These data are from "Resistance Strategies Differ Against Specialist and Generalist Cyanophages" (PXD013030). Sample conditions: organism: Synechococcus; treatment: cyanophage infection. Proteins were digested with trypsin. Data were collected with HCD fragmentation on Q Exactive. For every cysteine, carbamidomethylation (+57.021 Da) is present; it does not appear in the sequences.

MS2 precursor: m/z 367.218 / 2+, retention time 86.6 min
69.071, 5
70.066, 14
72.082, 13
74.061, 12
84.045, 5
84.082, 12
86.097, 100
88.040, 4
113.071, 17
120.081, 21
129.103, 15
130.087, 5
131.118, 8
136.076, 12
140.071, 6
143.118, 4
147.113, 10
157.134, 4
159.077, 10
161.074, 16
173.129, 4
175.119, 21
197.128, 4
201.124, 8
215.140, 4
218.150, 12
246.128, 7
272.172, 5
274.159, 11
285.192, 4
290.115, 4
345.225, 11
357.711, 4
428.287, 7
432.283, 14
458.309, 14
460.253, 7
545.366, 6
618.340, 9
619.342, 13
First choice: TGFPIAK
Match confidence: moderate
Not ruled out: nothing close
Precursor neutral mass: 732.421 Da
Assignments: y1 at 147.113 | y2 at 218.150 | y4 at 428.287 | b2 at 159.077 | y1-H2O at 129.103 | y1-NH3 at 130.087 | y2-NH3 at 201.124 | a1 at 74.061 | immonium P at 70.066 | immonium K-NH3 at 84.082 | immonium L/I at 86.097 | immonium F at 120.081